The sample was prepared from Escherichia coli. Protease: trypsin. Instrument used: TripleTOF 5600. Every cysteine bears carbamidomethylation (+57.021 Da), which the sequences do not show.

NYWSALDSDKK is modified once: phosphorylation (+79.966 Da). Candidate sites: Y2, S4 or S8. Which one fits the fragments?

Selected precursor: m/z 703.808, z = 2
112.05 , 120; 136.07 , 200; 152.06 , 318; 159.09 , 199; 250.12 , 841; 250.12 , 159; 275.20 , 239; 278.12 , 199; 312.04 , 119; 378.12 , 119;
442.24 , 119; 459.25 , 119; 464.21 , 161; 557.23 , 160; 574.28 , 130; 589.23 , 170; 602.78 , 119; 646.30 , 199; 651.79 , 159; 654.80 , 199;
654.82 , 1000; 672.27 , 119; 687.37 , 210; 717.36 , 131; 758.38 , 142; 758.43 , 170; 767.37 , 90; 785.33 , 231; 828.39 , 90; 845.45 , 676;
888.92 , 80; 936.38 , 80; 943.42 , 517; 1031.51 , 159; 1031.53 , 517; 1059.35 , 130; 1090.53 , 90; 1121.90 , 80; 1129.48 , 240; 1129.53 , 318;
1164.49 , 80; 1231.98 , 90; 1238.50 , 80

Localized to S8: NYWSALDS[Phospho]DKK. Evidence: y(4) at 557.23 and y(5) at 672.27. Fits S8. Does not fit S4. The signal assigned to b(2) at 278.12, y(8) at 943.42 and y(9) at 1129.48 is compatible with S8 and not with Y2.

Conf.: near certain, 99%
Annotation:
250.12: a(2)
275.20: y(2)
278.12: b(2)
459.25: y(4)-H3PO4
557.23: y(4)
574.28: y(5)-H3PO4
654.82: precursor-H3PO4^2
672.27: y(5)
687.37: y(6)-H3PO4
845.45: y(8)-H3PO4
943.42: y(8)
1031.51: y(9)-H3PO4
1129.48: y(9)